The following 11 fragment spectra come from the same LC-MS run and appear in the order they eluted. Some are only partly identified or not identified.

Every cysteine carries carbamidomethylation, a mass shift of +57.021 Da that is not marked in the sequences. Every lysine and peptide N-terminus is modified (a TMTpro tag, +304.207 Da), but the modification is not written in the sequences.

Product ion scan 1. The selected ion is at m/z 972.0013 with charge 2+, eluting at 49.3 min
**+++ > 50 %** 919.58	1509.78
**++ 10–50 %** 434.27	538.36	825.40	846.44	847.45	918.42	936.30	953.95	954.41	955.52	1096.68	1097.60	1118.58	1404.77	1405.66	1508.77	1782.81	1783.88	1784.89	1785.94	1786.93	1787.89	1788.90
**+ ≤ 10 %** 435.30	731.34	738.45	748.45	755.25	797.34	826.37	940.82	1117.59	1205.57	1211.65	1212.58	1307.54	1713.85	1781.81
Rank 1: EPAEDAAESAEKS isolated at M+1 (99%)
What each peak is: 434.27 b1, 435.30 b1 M+1, 538.36 y2, 731.34 b4, 738.45 y4, 755.25 y12²⁺, 825.40 y5, 826.37 y5 M+1, 846.44 b5, 847.45 b5 M+1, 954.41 y6, 955.52 y6 M+1, 1096.68 y8, 1117.59 b8, 1211.65 y9, 1404.77 b11, 1405.66 b11 M+1, 1508.77 y12

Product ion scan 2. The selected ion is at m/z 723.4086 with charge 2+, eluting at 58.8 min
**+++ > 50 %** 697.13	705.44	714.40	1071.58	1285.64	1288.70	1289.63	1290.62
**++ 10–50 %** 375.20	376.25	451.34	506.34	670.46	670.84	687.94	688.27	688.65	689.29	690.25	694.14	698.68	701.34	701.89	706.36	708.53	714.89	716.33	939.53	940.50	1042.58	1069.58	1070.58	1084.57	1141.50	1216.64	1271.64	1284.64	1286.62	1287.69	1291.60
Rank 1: GGSPLPAADLSR isolated at M+1 (40%)
What each peak is: 375.20 y3, 506.34 b3, 688.27 a5, 716.33 b5, 939.53 y9, 1042.58 a9, 1070.58 b9

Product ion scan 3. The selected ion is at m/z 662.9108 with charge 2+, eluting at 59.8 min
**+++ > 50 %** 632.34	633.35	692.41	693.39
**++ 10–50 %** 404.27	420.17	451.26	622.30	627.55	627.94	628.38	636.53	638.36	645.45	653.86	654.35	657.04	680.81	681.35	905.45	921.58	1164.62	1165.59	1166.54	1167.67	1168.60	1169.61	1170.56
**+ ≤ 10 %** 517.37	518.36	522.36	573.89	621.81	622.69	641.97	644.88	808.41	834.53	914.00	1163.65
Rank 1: VLDGQGK (45%); VLDPSGK isolated at M+1 (10%)
What each peak is (first sequence): 404.27 b1, 451.26 y1, 517.37 b2, 632.34 b3, 636.53 y3, 653.86 prec-H2O²⁺, 693.39 y4, 808.41 y5, 921.58 y6

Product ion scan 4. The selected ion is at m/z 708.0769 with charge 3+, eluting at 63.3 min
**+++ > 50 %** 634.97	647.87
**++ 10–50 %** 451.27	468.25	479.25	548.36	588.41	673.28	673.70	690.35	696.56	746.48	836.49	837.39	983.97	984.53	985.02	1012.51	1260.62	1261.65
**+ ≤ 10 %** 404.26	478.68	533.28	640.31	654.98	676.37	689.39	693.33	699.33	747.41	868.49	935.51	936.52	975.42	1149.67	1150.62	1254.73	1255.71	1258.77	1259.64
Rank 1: YTAPVVVDQVGTHK (99%)
What each peak is: 451.27 y1, 468.25 b1, 588.41 y2, 634.97 y9-H2O²⁺, 640.31 b3, 689.39 y3, 693.33 y10²⁺, 746.48 y4, 747.41 y4 M+1, 836.49 b5, 935.51 b6, 936.52 b6 M+1, 1149.67 b8, 1150.62 b8 M+1, 1259.64 b9-H2O, 1260.62 b9-NH3, 1261.65 b9-NH3 M+1

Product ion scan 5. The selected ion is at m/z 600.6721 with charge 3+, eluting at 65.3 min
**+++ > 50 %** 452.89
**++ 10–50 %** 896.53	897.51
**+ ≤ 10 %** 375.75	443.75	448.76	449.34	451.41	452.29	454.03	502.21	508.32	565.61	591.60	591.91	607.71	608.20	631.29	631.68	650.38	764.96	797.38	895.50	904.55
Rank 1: SYEIVPGPSN[+0.9840]K (70%)
What each peak is: 375.75 y4²⁺, 448.76 b5²⁺, 452.89 y6²⁺, 797.38 b4, 896.53 b5, 897.51 b5 M+1, 904.55 y6

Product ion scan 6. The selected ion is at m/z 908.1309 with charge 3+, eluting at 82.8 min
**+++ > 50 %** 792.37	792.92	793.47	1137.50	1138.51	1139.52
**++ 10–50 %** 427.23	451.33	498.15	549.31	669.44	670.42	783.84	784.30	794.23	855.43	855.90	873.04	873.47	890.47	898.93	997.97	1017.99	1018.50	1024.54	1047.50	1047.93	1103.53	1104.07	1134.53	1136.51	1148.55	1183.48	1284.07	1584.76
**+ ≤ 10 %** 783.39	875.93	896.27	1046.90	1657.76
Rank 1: DTECVDIPGGPQTETFFAK isolated at M+2 (70%)
What each peak is: 451.33 y1, 669.44 y3, 783.39 y12-H2O²⁺, 792.92 y12²⁺, 1024.54 b6, 1137.50 b7

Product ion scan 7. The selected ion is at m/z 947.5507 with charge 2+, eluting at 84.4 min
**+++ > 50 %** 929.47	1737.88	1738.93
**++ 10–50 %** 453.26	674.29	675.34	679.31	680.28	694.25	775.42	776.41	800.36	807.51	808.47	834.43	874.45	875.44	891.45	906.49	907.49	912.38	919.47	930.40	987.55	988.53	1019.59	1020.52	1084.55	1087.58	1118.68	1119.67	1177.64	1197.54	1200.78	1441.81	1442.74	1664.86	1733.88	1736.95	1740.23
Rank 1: FGGQLVLVTGAGSGIGR isolated at M+1 (90%)
What each peak is: 674.29 y8, 694.25 b4, 775.42 y9, 807.51 b5, 874.45 y10, 875.44 y10 M+1, 906.49 b6, 987.55 y11, 1019.59 b7, 1118.68 b8, 1441.81 y16

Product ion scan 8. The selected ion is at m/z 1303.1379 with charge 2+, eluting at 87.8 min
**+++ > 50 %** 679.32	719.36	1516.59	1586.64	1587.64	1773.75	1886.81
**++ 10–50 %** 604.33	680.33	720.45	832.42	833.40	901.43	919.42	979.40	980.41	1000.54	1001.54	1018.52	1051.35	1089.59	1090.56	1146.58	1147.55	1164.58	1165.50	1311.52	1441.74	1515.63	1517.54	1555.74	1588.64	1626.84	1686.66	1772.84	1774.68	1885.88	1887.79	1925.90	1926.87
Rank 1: AVEDISVAGFFNAGQDCTAATR isolated at M+1 (90%); AVEDISVAGFFN[+0.9840]AGQDCTAATR (10%)
What each peak is (first sequence): 604.33 b3, 679.32 y6, 680.33 y6 M+1, 719.36 b4, 720.45 b4 M+1, 832.42 b5, 833.40 b5 M+1, 901.43 b6-H2O, 919.42 b6, 979.40 y9, 980.41 y9 M+1, 1000.54 b7-H2O, 1001.54 b7-H2O M+1, 1018.52 b7, 1089.59 b8, 1146.58 b9, 1147.55 y11-NH3, 1164.58 y11, 1165.50 y11 M+1, 1311.52 y12, 1515.63 y14, 1586.64 y15, 1772.84 y17, 1885.88 y18, 1925.90 b16

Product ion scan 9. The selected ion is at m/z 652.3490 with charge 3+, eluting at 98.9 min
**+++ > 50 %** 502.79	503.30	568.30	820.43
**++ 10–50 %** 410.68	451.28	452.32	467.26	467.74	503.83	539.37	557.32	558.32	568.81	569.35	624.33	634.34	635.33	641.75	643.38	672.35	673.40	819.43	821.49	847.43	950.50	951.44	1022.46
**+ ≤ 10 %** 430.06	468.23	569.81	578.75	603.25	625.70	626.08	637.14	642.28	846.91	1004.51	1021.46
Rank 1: TVDEALAMFDPVVSR isolated at M+1 (99%)
What each peak is: 410.68 y7²⁺ or b5²⁺, 502.79 b7²⁺, 539.37 y5-H2O, 557.32 y5, 558.32 y5 M+1, 568.30 b8²⁺ or y10²⁺, 603.25 y11²⁺, 641.75 b9²⁺, 672.35 y6, 819.43 y7, 820.43 b5, 821.49 b5 M+1, 847.43 b13²⁺, 950.50 y8, 1004.51 b7, 1021.46 y9

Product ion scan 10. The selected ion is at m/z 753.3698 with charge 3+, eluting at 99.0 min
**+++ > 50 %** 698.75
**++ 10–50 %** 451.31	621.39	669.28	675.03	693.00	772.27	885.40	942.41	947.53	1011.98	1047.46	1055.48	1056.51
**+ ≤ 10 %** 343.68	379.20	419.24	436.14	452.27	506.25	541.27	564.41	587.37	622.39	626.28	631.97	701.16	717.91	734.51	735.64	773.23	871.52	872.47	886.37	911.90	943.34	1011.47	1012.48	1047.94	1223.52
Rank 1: NPAVANPLGEEFDYAEAF (60%)
What each peak is: 587.37 b3, 669.28 b4-NH3, 698.75 b11²⁺, 772.27 b12²⁺, 871.52 b6, 872.47 b6 M+1, 911.90 b14²⁺, 1011.98 b16²⁺, 1047.46 b17²⁺

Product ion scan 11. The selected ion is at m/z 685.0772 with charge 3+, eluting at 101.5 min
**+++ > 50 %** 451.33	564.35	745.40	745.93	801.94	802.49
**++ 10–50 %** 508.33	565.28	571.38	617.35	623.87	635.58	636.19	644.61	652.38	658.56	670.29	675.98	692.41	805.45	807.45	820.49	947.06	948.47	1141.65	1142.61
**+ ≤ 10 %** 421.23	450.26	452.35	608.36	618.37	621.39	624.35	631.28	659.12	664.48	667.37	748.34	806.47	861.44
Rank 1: LW[+3.9949]IVPSEIGDALK (85%)
What each peak is: 451.33 y1, 452.35 y1 M+1, 564.35 y2, 565.28 y2 M+1, 608.36 b2, 617.35 y9²⁺ or y3-H2O, 623.87 b8²⁺, 652.38 b9²⁺, 667.37 y10²⁺, 745.40 b11²⁺, 801.94 b12²⁺, 807.45 y5, 820.49 b4

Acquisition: Sample species: Streptomyces formicae. Digestion of the proteins employed trypsin. Fragmentation by CID; spectra measured on Orbitrap Eclipse. Fragment masses are of low resolution, good to about 0.5 m/z.